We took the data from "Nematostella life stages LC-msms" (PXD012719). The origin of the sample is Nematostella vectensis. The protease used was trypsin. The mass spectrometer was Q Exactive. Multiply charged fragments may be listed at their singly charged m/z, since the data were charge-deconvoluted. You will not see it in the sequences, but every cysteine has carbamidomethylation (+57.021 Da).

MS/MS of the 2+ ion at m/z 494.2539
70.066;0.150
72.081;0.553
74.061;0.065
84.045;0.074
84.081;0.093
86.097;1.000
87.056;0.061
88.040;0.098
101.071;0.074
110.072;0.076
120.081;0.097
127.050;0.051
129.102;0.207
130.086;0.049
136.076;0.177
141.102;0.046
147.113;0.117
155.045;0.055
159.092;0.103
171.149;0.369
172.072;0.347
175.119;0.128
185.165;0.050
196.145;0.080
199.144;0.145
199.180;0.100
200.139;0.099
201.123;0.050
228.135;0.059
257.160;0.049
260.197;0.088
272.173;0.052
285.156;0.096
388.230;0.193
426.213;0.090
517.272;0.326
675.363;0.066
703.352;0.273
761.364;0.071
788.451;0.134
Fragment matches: {"y1": 175.119, "y4": 388.230, "y5": 517.272, "y6": 703.352, "b2": 172.072, "b3": 285.156, "b2-17": 155.045, "a3": 257.160, "int(NL-28)": 200.139, "int(NL)": 228.135, "imm(V)": 72.081, "imm(E-18)": 84.045, "imm(L/I)": 86.097, "imm(N)": 87.056, "imm(W)": 159.092}
Rank 1: GNLWEGGVR
Posterior probability: 99%
Alternative assignments: none found
Elemental formula: C43H66N14O13
Explained intensity: 57%
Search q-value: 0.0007
Observed mass: 986.493 Da
Order not shown by the fragments: G1-N2, G6-V8